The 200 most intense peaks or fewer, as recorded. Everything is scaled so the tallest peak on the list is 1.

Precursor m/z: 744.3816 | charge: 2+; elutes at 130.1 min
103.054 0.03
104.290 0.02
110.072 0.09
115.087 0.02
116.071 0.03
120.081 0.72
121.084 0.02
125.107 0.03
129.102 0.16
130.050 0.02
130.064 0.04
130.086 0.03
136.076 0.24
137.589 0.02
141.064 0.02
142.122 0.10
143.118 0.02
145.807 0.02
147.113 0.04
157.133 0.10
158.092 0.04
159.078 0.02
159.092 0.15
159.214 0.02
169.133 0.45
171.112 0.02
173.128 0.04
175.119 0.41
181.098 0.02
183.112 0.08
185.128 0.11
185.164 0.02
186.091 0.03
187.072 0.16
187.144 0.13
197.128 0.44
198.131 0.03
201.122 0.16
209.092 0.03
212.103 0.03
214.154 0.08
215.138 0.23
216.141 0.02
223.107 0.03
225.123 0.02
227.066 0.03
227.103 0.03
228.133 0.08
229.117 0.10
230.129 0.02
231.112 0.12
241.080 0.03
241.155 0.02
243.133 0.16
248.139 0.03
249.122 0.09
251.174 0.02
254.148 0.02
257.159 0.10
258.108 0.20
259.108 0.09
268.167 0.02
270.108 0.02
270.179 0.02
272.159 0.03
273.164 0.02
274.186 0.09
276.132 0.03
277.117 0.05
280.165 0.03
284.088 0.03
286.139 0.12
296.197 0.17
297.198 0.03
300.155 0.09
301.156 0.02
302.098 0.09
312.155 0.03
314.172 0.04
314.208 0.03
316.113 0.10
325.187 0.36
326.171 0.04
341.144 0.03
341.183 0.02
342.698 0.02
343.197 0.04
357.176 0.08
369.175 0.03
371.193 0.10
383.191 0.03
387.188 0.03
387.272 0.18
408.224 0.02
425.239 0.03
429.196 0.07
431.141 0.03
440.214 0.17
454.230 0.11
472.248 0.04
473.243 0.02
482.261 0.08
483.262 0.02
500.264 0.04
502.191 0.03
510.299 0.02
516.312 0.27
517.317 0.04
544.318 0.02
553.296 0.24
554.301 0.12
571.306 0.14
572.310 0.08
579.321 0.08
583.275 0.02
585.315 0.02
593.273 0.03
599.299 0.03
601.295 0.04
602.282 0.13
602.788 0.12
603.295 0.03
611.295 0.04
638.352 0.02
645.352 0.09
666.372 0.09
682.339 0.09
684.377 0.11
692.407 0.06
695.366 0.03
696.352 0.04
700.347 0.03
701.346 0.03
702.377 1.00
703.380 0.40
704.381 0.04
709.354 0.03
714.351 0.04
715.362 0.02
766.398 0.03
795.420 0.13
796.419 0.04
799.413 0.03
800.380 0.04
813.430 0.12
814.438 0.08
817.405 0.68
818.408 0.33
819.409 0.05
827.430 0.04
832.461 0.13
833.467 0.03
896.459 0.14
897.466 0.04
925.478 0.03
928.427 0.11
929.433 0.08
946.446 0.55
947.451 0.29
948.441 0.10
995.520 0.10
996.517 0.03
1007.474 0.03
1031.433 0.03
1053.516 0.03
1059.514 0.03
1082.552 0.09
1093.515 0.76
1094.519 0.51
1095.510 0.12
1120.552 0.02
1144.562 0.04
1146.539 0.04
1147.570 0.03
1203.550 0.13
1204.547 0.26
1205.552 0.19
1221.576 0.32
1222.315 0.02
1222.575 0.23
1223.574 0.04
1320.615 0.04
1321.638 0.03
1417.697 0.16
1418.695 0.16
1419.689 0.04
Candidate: LDLSYGM(+15.99)LGSIFR
Posterior probability: 0.95
Mods: oxidation on M7
Theoretical neutral mass: 1486.7490 Da
Error: -0.2 ppm
Intensity explained: 15%
Backbone bonds with an ion: 7 of 12
Measured neutral mass: 1486.749 Da
Annotated peaks: 175.119 -> y1 | 579.321 -> y5 | 692.407 -> y6 | 896.459 -> y8 | 1059.514 -> y9 | 1146.539 -> y10 | 229.117 -> b2 | 158.092 -> y1-NH3 | 832.461 -> y8-CH4SO | 440.214 -> y8-NH3^2 | 995.520 -> y9-CH4SO | 1082.552 -> y10-CH4SO | 948.441 -> b9-H2O | 201.122 -> a2 | 314.208 -> a3 | 120.081 -> imm. F | 136.076 -> imm. Y | 121.084 -> imm. F+i | 833.467 -> y8-CH4SO+i | 897.466 -> y8+i | 996.517 -> y9-CH4SO+i

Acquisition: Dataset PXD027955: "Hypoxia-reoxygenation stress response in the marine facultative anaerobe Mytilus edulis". The sample material stems from Mytilus edulis. Digestive gland mitochondria; Pro-Q Diamond phosphoprotein enrichment; short SDS-PAGE, in-gel reduction, alkylation, trypsin digestion, StageTip cleanup; nano-LC reversed phase ESI-MS/MS on Q Exactive Plus, label-free. Proteins were subjected to digestion with trypsin.